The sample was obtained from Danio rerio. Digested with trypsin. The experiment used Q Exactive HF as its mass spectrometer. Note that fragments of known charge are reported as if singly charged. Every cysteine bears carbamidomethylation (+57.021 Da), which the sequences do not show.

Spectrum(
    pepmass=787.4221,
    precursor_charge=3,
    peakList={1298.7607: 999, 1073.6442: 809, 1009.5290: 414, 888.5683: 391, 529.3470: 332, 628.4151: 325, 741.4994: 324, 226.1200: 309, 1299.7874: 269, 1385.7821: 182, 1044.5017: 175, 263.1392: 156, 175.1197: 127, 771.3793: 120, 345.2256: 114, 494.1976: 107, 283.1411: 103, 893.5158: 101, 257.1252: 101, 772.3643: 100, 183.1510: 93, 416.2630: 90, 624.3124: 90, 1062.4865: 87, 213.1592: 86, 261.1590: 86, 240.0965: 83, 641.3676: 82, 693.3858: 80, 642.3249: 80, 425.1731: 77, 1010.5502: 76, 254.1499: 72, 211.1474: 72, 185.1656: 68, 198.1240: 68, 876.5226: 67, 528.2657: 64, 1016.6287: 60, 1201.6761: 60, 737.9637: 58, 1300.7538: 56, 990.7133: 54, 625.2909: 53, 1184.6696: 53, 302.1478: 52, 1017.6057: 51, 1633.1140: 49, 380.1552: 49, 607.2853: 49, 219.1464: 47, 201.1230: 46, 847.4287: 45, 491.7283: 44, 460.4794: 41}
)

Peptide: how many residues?
It contains 21 residues.

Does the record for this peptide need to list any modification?
No, nothing to report.

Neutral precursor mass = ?
2359.244 Da, obtained as 3 × (m/z − 1.00728).

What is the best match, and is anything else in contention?
QQANSIFWSPQGQFLVLAGLR [99%]

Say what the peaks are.
ion	m/z
y12	1298.7607
y10	1073.6442
y8	888.5683
y5	529.3470
y6	628.4151
y7	741.4994
int(PQ)	226.1200
y13	1385.7821
b9-H2O	1044.5017
y1	175.1197
b7-H2O	771.3793
y3	345.2256
int(PQG)	283.1411
b2	257.1252
b7-NH3	772.3643
y4	416.2630
b6-H2O	624.3124
int(LV)	213.1592
int(IF)	261.1590
b2-NH3	240.0965
y12-NH3++	641.3676
b6	642.3249
int(LV-CO)	185.1656
int(PQ-CO)	198.1240
y9	1016.6287
b6-NH3	625.2909
int(SI)	201.1230

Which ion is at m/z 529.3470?
The peak at m/z 529.3470 belongs to y5, i.e. the last 5 residues (LAGLR), charge 1+.

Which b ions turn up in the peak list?
b2 and b6.

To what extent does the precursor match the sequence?
Against the calculated m/z of 787.4218, the error is +0.3 ppm.

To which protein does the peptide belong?
Eukaryotic translation initiation factor 3 subunit B (eif3ba, X1WET9), residues 477 to 497.